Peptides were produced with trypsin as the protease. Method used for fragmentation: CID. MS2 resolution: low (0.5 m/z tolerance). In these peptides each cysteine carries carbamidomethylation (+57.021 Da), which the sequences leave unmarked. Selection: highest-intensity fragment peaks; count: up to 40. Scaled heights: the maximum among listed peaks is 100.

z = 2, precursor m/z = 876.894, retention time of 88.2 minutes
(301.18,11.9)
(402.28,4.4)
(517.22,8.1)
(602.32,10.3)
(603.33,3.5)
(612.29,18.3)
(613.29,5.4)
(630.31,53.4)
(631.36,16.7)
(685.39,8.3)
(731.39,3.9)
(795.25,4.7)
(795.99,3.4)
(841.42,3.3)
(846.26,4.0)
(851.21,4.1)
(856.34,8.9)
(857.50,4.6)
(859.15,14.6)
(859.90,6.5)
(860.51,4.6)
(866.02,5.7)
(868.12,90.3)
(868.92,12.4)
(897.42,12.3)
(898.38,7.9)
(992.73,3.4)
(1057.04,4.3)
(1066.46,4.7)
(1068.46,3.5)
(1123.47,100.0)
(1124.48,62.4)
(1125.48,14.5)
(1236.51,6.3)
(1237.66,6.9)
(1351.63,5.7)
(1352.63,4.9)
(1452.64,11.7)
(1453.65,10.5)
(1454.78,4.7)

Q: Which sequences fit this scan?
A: YHTDIPEPDFEAYR (confident)

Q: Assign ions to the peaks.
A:
| m/z | ion |
|---|---|
| 301.18 | b2 |
| 402.28 | b3 |
| 517.22 | b4 |
| 602.32 | a5 |
| 612.29 | b5-H2O |
| 630.31 | b5 |
| 631.36 | b5 iso1 |
| 685.39 | y5 |
| 856.34 | b7 |
| 857.50 | b7 iso1 |
| 868.12 | parent-H2O++ |
| 897.42 | y7 |
| 898.38 | y7 iso1 |
| 1068.46 | b9 |
| 1123.47 | y9 |
| 1124.48 | y9 iso1 |
| 1236.51 | y10 |
| 1351.63 | y11 |
| 1352.63 | y11 iso1 |
| 1452.64 | y12 |
| 1453.65 | y12 iso1 |

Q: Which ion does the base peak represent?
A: Peak m/z 1123.47 -> y9: the last 9 residues (PEPDFEAYR), charge 1+.

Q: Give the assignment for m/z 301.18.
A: m/z: 301.18 | Ion: b2 | Description: the first 2 residues (YH), charge 1+

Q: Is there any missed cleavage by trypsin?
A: Missed sites: 0.